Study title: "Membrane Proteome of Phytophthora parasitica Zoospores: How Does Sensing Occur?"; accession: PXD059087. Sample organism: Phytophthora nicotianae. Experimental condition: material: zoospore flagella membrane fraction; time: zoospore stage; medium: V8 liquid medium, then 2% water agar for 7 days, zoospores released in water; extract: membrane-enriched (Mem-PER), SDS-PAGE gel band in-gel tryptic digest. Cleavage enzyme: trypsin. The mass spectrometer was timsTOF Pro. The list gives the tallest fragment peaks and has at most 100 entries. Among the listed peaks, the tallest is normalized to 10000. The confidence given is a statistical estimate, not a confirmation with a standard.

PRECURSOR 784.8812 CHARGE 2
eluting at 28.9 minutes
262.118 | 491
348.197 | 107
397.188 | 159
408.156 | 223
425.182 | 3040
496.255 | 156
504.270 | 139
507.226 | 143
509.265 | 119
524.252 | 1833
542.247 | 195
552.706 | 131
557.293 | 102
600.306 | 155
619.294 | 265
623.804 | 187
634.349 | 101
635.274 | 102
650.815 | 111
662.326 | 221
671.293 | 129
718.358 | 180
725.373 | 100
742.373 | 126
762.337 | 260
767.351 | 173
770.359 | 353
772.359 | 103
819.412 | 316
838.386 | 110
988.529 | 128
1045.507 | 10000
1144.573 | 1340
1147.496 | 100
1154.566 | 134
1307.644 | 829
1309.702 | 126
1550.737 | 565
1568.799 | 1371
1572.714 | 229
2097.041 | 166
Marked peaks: 504.270 is y4, 619.294 is y5 +D, 718.358 is y6 +V, 819.412 is y7 +T, 1045.507 is y9 +PE, 1144.573 is y10 +V, 1307.644 is y11 +Y, 262.118 is b2 +NF, 425.182 is b3 +Y, 524.252 is b4 +V, 408.156 is b3-NH3, 507.226 is b4-NH3, 397.188 is a3, 496.255 is a4, 542.247 is int PETVD, 671.293 is int PETVDE
Proposed sequence: NFYVPETVDEVEK (confidence 99%)
Mods: none
Chemical formula: C71H105N15O25
Theoretical neutral mass: 1567.7406 Da
Precursor error: +4.6 ppm
Share of listed intensity explained: 78%
Precursor neutral mass: 1567.748 Da
Residues whose order the peaks leave open: N1-F2, P5-E6, E10-K13